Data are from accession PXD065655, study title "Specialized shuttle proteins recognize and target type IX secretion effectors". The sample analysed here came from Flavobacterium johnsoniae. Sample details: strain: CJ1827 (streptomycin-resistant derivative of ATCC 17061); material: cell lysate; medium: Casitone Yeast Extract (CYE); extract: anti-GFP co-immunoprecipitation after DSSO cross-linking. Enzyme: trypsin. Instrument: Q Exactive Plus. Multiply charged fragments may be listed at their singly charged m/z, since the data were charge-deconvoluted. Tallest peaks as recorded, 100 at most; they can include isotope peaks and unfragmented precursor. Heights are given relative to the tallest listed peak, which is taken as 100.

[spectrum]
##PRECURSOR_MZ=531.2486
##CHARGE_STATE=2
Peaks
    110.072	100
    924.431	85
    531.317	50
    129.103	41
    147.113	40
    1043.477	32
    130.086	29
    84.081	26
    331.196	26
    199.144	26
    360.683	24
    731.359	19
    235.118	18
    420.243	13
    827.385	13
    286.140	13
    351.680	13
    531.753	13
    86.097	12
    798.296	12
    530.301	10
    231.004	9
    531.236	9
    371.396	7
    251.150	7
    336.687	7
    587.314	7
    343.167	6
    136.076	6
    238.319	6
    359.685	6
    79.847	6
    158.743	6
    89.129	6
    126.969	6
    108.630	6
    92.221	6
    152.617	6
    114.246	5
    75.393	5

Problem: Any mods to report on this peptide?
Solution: No, there is none to report.

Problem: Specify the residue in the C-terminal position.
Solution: It is lysine (K).

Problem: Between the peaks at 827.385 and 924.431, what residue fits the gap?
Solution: The spacing comes out at 97.046. That corresponds to proline (P), residue mass 97.053.

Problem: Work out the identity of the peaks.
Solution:
84.081,immonium K-NH3
110.072,immonium H
129.103,y1-H2O
130.086,y1-NH3
136.076,immonium Y
147.113,y1
235.118,b2
420.243,y4
798.296,b7-H2O
827.385,y7
924.431,y8

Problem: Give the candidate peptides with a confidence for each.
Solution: HPEYDSSVK - 99%

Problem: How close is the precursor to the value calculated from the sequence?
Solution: The error is +0.1 ppm relative to the theoretical m/z of 531.2485.

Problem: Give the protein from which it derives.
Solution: Uncharacterized protein (SAMN05444388_109109, A0A1M5S3I2), residues 215 to 223.